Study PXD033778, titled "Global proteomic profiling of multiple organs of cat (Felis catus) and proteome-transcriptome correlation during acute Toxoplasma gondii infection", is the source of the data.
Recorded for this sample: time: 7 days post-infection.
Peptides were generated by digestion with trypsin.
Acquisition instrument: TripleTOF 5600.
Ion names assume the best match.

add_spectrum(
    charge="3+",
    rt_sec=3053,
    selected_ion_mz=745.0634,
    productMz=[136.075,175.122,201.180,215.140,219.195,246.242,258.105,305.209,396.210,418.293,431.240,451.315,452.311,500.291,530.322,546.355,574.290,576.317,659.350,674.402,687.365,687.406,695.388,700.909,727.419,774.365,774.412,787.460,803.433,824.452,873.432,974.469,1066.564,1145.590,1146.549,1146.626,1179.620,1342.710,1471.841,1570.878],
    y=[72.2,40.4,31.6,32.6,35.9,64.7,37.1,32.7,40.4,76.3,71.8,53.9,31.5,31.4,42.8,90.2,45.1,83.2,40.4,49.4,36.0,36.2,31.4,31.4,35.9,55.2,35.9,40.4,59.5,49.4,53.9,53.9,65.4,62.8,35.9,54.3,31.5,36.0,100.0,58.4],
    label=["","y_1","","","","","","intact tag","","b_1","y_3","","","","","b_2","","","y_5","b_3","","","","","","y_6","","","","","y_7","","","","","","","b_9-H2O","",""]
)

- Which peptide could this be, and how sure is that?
  [+304.2054]-LQQELDDLTVDLDQQR, probability 0.99